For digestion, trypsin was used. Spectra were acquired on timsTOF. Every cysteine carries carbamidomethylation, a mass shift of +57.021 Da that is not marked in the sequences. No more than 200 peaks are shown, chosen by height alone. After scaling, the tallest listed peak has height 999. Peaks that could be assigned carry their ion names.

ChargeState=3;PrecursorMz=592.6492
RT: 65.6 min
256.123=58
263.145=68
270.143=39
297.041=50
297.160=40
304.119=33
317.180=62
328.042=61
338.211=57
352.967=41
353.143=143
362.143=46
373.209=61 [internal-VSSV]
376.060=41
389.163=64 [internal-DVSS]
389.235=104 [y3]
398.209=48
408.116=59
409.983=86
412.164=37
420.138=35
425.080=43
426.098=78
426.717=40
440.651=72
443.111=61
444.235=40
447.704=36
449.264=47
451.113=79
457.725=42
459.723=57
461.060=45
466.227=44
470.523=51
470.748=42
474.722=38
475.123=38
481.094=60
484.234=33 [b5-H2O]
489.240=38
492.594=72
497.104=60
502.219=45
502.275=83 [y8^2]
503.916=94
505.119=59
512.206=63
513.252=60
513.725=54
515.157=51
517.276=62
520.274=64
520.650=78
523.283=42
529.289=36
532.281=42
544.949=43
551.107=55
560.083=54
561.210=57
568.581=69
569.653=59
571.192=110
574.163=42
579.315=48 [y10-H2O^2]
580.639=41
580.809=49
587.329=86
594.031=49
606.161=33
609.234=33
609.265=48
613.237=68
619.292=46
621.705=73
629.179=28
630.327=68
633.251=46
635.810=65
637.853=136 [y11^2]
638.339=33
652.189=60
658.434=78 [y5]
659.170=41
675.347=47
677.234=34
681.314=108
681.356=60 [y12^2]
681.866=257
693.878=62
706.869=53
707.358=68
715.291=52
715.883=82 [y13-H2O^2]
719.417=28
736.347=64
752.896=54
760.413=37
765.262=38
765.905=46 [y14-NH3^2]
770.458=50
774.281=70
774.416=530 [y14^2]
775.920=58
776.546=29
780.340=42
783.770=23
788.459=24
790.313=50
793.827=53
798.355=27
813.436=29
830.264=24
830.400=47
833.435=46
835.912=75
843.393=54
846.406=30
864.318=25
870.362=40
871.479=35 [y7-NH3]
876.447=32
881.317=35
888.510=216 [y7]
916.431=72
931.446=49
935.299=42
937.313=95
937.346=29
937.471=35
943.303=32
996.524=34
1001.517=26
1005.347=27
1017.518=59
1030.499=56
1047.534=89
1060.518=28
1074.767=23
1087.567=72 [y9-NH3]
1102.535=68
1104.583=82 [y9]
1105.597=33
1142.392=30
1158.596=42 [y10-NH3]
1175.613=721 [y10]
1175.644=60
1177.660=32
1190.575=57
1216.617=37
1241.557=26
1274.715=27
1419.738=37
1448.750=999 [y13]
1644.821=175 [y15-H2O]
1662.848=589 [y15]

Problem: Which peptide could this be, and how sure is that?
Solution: LDVSSVATDTERLELK (very strong)

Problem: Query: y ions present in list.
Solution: y3, y5, y7, y8, y9, y10, y11, y12, y13, y14 and y15.